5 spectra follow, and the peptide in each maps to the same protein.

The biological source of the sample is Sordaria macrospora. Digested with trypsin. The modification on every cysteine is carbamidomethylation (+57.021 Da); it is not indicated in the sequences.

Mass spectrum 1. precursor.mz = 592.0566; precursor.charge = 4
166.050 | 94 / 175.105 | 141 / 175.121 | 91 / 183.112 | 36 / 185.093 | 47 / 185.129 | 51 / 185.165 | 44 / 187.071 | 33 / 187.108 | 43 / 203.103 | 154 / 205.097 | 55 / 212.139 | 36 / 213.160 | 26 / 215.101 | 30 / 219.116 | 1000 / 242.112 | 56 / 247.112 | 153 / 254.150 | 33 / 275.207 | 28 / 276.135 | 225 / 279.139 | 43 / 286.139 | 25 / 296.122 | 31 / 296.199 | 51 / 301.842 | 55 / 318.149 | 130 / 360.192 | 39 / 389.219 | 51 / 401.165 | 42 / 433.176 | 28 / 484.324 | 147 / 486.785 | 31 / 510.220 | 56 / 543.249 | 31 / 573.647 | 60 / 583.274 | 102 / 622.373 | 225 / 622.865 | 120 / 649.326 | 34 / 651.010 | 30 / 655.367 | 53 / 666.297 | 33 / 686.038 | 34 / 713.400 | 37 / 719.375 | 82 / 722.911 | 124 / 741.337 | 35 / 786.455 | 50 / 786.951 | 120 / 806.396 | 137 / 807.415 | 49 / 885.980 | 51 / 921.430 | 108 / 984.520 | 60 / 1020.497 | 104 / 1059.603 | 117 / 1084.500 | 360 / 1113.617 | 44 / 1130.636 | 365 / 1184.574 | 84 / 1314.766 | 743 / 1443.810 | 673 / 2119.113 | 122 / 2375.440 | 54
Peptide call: M[Oxidation]VADVDM[Oxidation]KEALASGQFRPLVR 99%
Peak identities: y1 at 175.121, b2-CH4SO at 183.112, internal AL at 185.129, internal LV-CO at 185.165, internal AD at 187.071, internal DV-CO at 187.108, internal LV at 213.160, internal DV at 215.101, a2 at 219.116, b2 at 247.112, b3-CH4SO at 254.150, internal M[Oxidation]K at 276.135, internal VAD at 286.139, b3 at 318.149, internal ADVD at 401.165, b4 at 433.176, y4 at 484.324, y8 2+ at 486.785, y15 3+ at 573.647, b6-CH4SO at 583.274, y11 2+ at 622.373, y13-H2O 2+ at 713.400, y14 2+ at 786.455, y9 at 1059.603, y10-NH3 at 1113.617, y10 at 1130.636, y12 at 1314.766, y13 at 1443.810, y19 at 2119.113

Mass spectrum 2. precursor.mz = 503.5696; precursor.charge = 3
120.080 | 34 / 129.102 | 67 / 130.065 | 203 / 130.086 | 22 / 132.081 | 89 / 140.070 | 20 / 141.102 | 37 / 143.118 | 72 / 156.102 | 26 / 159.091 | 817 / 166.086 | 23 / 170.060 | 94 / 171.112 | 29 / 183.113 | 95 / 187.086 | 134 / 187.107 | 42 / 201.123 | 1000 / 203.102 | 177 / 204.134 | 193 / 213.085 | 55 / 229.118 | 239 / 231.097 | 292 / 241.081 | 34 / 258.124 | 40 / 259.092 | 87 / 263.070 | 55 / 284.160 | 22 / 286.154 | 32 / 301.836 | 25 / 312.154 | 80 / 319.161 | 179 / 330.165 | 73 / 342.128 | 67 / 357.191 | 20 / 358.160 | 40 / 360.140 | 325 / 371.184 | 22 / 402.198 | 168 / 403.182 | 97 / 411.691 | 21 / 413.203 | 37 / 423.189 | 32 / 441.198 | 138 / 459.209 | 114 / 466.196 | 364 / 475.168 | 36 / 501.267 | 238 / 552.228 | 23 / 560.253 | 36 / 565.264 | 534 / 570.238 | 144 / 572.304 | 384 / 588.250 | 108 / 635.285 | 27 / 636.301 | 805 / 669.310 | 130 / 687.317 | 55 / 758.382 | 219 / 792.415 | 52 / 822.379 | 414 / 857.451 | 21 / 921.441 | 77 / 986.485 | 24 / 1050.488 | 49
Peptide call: DLTEEVWAVM[Oxidation]DGK 99%
Peak identities: y1-H2O at 129.102, y1-NH3 at 130.086, internal AV-CO at 143.118, imm(W) at 159.091, internal AV at 171.112, y2-NH3 at 187.107, a2 at 201.123, internal TE-CO at 203.102, y2 at 204.134, internal TE-H2O at 213.085, b2 at 229.118, internal TE at 231.097, internal EE-H2O at 241.081, internal WA at 258.124, internal EE at 259.092, internal M[Oxidation]D at 263.070, internal VW at 286.154, b3-H2O at 312.154, y3 at 319.161, b3 at 330.165, internal TEE-H2O at 342.128, internal VWA at 357.191, internal EEV at 358.160, internal TEE at 360.140, y4-CH4SO at 402.198, y7-NH3 2+ at 403.182, y7 2+ at 411.691, b4-H2O at 441.198, b4 at 459.209, y4 at 466.196, y5-CH4SO at 501.267, a5 at 560.253, y5 at 565.264, b5-H2O at 570.238, y6-CH4SO at 572.304, b5 at 588.250, y6 at 636.301, b6-H2O at 669.310, b6 at 687.317, y7-CH4SO at 758.382, y7 at 822.379, y8-CH4SO at 857.451, y8 at 921.441, y9-CH4SO at 986.485, y9 at 1050.488

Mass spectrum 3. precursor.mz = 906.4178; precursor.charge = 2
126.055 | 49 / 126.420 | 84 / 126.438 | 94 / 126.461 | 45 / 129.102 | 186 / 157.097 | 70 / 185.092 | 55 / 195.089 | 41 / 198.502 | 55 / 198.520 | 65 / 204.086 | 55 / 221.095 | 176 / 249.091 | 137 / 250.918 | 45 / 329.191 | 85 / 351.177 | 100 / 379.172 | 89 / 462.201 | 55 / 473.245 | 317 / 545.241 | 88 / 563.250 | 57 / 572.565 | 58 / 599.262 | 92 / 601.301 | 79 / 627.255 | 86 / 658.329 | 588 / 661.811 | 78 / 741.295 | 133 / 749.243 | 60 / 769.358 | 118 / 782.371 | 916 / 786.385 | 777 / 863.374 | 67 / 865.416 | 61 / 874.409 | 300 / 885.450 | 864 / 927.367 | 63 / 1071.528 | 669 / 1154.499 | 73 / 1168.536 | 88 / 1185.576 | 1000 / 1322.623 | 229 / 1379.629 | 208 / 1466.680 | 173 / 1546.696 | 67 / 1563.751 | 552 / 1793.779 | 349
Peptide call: M[Oxidation]TPSGHNWVQGQGSGPR 99%
Peak identities: b2-CH4SO at 185.092, internal GH at 195.089, a2 at 221.095, b2 at 249.091, y3 at 329.191, internal PSGH at 379.172, y5 at 473.245, b6-CH4SO at 563.250, a6 at 599.262, y6 at 601.301, b6 at 627.255, y7 at 658.329, y12 2+ at 661.811, b7 at 741.295, y8-NH3 at 769.358, y15 2+ at 782.371, y8 at 786.385, b8-CH4SO at 863.374, precursor-CH4SO 2+ at 874.409, y9 at 885.450, b8 at 927.367, y10 at 1071.528, b10 at 1154.499, y11-NH3 at 1168.536, y11 at 1185.576, y12 at 1322.623, y13 at 1379.629, y14 at 1466.680, y15-NH3 at 1546.696, y15 at 1563.751

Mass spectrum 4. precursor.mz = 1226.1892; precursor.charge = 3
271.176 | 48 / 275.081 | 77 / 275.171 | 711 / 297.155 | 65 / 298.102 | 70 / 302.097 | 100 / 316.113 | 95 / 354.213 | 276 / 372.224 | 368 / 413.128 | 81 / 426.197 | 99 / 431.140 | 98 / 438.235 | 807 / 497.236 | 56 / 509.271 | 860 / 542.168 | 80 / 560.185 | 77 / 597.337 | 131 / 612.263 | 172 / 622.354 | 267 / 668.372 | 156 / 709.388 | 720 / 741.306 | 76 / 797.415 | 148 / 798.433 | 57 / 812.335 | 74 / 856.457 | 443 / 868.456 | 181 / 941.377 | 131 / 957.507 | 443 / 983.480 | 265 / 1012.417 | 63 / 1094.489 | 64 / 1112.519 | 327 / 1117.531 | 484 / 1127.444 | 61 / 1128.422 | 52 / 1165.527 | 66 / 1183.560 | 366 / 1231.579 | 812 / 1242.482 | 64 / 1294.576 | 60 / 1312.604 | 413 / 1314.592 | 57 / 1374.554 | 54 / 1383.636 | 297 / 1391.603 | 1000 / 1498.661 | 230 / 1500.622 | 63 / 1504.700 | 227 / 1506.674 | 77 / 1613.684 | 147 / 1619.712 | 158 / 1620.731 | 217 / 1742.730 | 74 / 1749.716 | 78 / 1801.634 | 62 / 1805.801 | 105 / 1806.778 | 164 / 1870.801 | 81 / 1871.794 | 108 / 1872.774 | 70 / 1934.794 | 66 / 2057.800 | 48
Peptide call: KAATPGAAEADEAEADDEEGEDLCNCTFSLAYGAK 99%
Peak identities: b3 at 271.176, internal CN at 275.081, y3 at 275.171, internal PGAA at 297.155, internal EAD-H2O at 298.102, internal ADD at 302.097, internal EAD at 316.113, b4-H2O at 354.213, b4 at 372.224, internal PGAAE at 426.197, internal EADD at 431.140, y4 at 438.235, internal PGAAEA at 497.236, y5 at 509.271, b7 at 597.337, y6 at 622.354, b8 at 668.372, y7 at 709.388, b9 at 797.415, y8 at 856.457, b10 at 868.456, y9 at 957.507, b11 at 983.480, b12 at 1112.519, y10 at 1117.531, b13 at 1183.560, y11 at 1231.579, b14-H2O at 1294.576, b14 at 1312.604, b15 at 1383.636, y12 at 1391.603, b16 at 1498.661, y13 at 1504.700, b17 at 1613.684, y14 at 1619.712, b18 at 1742.730, y16 at 1805.801, b19 at 1871.794

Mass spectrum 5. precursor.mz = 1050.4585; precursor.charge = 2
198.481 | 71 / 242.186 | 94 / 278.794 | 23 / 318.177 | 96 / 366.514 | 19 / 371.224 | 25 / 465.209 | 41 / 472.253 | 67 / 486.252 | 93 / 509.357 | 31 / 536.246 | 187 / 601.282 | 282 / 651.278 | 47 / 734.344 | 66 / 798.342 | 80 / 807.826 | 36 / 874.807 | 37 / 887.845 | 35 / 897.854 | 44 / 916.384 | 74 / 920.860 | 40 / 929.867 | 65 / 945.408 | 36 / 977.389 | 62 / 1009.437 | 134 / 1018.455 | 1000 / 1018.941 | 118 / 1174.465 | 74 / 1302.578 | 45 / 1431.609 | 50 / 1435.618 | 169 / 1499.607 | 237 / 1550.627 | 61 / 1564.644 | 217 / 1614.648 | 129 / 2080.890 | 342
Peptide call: LKEDDGEEEEKFDAM[Oxidation]GNK 99%
Peak identities: b2 at 242.186, y3 at 318.177, b3 at 371.224, y4 at 465.209, b4 at 486.252, y5 at 536.246, b5 at 601.282, y6 at 651.278, y7-CH4SO at 734.344, y7 at 798.342, y14 2+ at 807.826, b8 at 916.384, y16-H2O 2+ at 920.860, y16 2+ at 929.867, b17 2+ at 977.389, precursor-CH4SO 2+ at 1018.455, b10 at 1174.465, b11 at 1302.578, b12-H2O at 1431.609, y13-CH4SO at 1435.618, y13 at 1499.607, b13 at 1564.644, y14 at 1614.648

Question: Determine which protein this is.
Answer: Elongation factor 3 (SMACR_03040, A0A8S8ZNZ7).

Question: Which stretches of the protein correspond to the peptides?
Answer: KAATPGAAEADEAEADDEEGEDLCNCTFSLAYGAK (416-450), MVADVDMKEALASGQFRPLVR (864-884), DLTEEVWAVMDGK (970-982), MTPSGHNWVQGQGSGPR (983-999), LKEDDGEEEEKFDAMGNK (1000-1017).

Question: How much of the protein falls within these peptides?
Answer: covered=104; length=1056 residues; coverage=10%